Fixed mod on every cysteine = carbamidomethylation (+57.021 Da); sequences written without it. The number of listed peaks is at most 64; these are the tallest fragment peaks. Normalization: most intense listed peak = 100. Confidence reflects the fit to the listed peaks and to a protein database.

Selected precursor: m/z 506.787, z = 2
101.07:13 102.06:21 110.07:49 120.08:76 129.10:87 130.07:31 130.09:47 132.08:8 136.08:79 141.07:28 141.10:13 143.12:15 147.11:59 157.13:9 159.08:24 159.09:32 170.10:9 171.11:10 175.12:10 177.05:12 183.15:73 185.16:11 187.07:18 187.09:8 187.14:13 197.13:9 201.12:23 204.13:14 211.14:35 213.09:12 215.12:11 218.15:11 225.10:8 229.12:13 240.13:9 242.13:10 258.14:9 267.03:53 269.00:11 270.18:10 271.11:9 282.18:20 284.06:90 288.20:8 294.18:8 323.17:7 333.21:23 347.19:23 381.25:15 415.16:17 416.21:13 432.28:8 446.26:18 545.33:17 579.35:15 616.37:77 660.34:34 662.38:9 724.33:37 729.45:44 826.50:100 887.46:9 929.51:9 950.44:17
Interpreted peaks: 147.11 is y1 +K, 347.19 is y3 +AE, 446.26 is y4 +V, 545.33 is y5 +V, 616.37 is y6 +A, 729.45 is y7 +L, 826.50 is y8 +P, 187.07 is b2 +AD, 129.10 is y1-H2O, 130.09 is y1-NH3, 258.14 is y2-H2O, 159.08 is a2, 270.18 is internal AVV, 282.18 is internal PLA, 381.25 is internal PLAV, 102.06 is immonium E
Top candidate: ADPLAVVAEK (0.99)
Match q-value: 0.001 | Taxon: Danio rerio | Neutral mass: 1011.559 Da

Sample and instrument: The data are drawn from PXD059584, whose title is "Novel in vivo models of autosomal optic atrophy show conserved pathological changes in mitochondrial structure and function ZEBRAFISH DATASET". Sample organism: Danio rerio. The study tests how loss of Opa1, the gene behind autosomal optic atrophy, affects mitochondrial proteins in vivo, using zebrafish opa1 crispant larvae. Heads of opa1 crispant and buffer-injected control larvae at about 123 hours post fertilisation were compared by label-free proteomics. The sample: material: larval heads. For digestion, trypsin was used. Instrument used: Q Exactive. The peak lists were processed by MaxQuant, which moves fragments of known charge to their 1+ m/z.